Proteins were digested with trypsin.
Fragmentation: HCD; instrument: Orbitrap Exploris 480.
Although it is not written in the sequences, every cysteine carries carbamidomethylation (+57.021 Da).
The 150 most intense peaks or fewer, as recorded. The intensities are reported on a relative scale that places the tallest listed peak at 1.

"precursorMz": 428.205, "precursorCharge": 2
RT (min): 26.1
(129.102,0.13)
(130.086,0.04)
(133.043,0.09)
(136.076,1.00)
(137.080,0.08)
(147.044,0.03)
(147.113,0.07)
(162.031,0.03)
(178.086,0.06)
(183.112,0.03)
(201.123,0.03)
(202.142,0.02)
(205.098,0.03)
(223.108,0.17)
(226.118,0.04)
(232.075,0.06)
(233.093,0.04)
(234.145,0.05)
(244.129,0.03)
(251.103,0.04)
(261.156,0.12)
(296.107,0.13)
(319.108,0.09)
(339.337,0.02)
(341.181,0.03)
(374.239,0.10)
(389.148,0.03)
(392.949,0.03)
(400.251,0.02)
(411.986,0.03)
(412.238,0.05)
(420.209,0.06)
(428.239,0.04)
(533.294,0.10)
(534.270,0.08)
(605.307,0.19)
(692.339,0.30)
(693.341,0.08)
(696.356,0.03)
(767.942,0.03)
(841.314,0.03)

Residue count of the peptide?
Residue count: 7.

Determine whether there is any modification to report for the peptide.
The answer is no.

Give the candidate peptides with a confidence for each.
1. YSACLNK [0.99]

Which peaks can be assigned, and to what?
129.102	y1-H2O+
130.086	y1-NH3+
133.043	Imm-C(cam)
136.076	Imm-Y
137.080	Imm-Y 13C
147.113	y1+
223.108	a2+
232.075	internal AC
233.093	b2-H2O+
244.129	y2-NH3+
251.103	b2+
261.156	y2+
319.108	internal SAC
374.239	y3+
534.270	y4+
605.307	y5+
692.339	y6+
693.341	y6+ 13C

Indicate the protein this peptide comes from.
Speckle targeted PIP5K1A-regulated poly(A) polymerase-like (LOC113496117, A0A7E5VRX5), residues 600 to 606.

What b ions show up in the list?
b2.